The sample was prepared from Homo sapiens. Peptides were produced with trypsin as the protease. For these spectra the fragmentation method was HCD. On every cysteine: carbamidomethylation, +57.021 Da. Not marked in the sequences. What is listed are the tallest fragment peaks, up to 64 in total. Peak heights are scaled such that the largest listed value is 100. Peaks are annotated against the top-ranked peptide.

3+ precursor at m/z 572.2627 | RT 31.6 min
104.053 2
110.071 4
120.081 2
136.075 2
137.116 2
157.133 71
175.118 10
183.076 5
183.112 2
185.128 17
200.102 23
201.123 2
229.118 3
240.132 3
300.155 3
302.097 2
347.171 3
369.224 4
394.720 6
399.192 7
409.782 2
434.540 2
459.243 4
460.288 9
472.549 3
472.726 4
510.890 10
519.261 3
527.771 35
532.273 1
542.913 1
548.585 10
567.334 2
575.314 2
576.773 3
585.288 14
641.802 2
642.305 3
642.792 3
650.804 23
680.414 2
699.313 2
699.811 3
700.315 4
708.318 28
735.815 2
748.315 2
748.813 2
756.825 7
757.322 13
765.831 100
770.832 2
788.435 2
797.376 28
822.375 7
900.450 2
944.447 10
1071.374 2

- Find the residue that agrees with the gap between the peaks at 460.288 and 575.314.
  The separation is 115.026, consistent with aspartate (D) at residue mass 115.027.

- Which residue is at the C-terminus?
  Arginine, i.e. R.

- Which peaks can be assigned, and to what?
  104.053 is immonium M | 110.071 is immonium H | 157.133 is a2 | 175.118 is y1 | 185.128 is b2 | 201.123 is internal-LD-CO | 229.118 is internal-LD | 300.155 is b3 | 394.720 is y7++ | 459.243 is y8++ | 460.288 is y4 | 472.549 is y12+++ | 510.890 is y13+++ | 519.261 is y9-NH3++ | 527.771 is y9++ | 548.585 is y14+++ | 575.314 is y5 | 576.773 is y10-NH3++ | 585.288 is y10++ | 641.802 is y11-H2O++ | 650.804 is y11++ | 699.313 is y12-H2O++ | 699.811 is y12-NH3++ | 700.315 is y12-NH3++ isotope | 708.318 is y12++ | 756.825 is y13-H2O++ | 757.322 is y13-NH3++ | 765.831 is y13++ | 770.832 is b14++ | 788.435 is y7 | 822.375 is y14++ | 900.450 is y8-NH3

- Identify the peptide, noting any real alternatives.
  1) ALDDMDHEGRDTLAR, 99%